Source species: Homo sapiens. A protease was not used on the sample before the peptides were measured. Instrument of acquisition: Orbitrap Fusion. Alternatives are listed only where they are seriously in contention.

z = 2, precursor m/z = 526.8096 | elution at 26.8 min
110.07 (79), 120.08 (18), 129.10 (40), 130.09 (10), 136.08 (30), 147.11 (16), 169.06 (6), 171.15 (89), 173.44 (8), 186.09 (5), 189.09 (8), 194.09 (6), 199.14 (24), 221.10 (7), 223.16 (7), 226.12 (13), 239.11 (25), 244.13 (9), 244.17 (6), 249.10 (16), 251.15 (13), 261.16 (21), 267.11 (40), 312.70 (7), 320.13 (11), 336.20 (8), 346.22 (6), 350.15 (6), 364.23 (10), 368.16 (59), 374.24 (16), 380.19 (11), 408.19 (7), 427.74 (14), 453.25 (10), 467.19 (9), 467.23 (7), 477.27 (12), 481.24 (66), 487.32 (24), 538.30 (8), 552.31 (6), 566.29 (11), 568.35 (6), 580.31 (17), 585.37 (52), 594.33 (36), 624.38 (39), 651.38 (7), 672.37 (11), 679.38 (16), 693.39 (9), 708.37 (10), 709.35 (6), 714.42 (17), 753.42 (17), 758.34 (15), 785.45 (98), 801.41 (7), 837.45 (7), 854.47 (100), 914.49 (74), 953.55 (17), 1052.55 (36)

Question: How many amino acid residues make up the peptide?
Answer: It contains 9 residues.

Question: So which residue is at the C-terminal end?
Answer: The residue is lysine (K).

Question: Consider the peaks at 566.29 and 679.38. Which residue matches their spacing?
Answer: The residue mass of leucine or isoleucine (L/I) is 113.08, which matches the gap of 113.09.

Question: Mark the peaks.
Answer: imm. H = 110.07; y1-18 = 129.10; y1-17 = 130.09; y1 = 147.11; a2 = 171.15; b2 = 199.14; y2-17 = 244.13; y4(2+) = 244.17; y2 = 261.16; y5(2+) = 312.70; internal TEH-18 = 350.15; internal HLI = 364.23; internal TEH = 368.16; y3 = 374.24; internal EHL = 380.19; y7(2+) = 427.74; internal VTEH = 467.23; y8(2+) = 477.27; internal TEHL = 481.24; y4 = 487.32; a5 = 538.30; b5 = 566.29; y5 = 624.38; a6 = 651.38; b6 = 679.38; y6 = 753.42; y7-17 = 837.45; y7 = 854.47; y8 = 953.55

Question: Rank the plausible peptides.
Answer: VVTEHLINK
Certainty: confident, 99%
Likely co-fragmented peptide: HEAEPVRTL (2+, m/z 526.28): b2 = 267.11; b4 = 467.19; y5 = 585.37; y6 = 714.42; y7 = 785.45; y8 = 914.49